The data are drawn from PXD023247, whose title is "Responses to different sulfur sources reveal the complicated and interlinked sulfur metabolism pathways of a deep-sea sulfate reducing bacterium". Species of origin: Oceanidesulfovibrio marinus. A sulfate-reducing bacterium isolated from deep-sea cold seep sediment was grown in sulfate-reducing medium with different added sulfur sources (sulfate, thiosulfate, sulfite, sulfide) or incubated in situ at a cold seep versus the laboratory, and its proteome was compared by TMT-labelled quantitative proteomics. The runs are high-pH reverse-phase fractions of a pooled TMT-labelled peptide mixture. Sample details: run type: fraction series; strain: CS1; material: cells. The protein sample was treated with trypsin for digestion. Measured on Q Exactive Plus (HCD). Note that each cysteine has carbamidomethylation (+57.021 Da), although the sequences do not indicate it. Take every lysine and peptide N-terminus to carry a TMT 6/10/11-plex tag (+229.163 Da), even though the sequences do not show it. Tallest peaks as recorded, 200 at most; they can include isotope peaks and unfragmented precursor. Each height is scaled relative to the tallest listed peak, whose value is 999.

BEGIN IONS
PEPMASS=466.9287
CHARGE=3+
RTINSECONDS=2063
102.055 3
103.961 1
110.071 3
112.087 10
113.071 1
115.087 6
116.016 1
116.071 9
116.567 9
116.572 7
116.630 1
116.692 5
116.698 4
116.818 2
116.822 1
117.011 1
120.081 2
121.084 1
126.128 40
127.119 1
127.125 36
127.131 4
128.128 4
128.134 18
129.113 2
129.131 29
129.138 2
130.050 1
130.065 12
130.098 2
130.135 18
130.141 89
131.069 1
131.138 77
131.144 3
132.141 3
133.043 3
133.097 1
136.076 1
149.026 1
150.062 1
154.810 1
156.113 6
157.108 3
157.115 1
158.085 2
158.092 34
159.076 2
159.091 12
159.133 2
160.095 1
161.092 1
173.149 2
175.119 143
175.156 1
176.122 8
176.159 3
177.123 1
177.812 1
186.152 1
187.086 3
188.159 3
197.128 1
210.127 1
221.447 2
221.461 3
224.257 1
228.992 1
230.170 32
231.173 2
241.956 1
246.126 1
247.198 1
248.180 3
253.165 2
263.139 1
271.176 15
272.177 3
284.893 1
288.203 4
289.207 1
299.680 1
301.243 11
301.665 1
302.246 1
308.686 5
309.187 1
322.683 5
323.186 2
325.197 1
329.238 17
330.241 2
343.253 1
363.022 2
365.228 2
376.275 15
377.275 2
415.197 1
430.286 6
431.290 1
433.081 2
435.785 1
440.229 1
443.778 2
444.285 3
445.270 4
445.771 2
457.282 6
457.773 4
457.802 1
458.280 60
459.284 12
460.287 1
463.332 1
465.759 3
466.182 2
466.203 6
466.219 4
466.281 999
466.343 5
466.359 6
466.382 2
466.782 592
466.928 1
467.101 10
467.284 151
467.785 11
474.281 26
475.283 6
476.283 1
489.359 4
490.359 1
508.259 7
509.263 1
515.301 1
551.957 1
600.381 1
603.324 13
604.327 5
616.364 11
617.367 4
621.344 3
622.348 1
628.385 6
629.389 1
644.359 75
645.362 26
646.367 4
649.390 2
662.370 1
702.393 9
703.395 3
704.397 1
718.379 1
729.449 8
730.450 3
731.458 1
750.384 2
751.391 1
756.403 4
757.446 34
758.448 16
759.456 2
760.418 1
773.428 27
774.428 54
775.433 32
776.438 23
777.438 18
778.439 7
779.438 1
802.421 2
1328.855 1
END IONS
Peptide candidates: {"YDIECIK": "90%"}
Modifications: only the fixed ones
Intensity explained: 13%
Residues whose order the peaks leave open: Y1-D2
Fragment annotation:
376.275 y1
489.359 y2
649.390 y3
325.197 y3++
508.259 b2
621.344 b3
750.384 b4
760.418 y4-H2O
466.928 precursor+++
102.055 immonium E
133.043 immonium C(cam)
136.076 immonium Y
230.170 whole tag
126.128 reporter
127.119 reporter
127.125 reporter
127.131 reporter
128.128 reporter
128.134 reporter
129.131 reporter
129.138 reporter
130.135 reporter
130.141 reporter
131.138 reporter
131.144 reporter
132.141 reporter isotope
231.173 whole tag isotope
377.275 y1 isotope
490.359 y2 isotope
509.263 b2 isotope
622.348 b3 isotope
751.391 b4 isotope